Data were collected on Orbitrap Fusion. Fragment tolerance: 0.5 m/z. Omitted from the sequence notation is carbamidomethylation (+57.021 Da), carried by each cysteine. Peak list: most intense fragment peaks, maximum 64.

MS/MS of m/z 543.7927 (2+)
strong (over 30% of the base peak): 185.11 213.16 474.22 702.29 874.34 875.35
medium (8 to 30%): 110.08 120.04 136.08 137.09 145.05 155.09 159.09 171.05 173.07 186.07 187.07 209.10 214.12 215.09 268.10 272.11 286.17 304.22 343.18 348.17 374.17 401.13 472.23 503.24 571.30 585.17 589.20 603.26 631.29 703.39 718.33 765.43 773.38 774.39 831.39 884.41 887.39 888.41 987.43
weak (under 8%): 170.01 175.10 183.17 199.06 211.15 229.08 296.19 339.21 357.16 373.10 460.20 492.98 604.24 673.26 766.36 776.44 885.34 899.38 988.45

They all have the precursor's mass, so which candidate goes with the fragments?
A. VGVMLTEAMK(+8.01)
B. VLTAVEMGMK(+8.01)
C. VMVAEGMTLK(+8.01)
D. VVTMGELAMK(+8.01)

Selected: B, VLTAVEMGMK(+8.01).

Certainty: 99%
What each peak is:
y1-H2O: 137.09
y1: 155.09
a2: 185.11
b2: 213.16
y2-H2O: 268.10
y2 or a3: 286.17
b3-H2O: 296.19
y3: 343.18
a4: 357.16
y4: 474.22
y5: 603.26
y5 13C: 604.24
y6: 702.29
y6 13C: 703.39
y7: 773.38
y7 13C: 774.39
y8: 874.34
y8 13C: 875.35
y9: 987.43
y9 13C: 988.45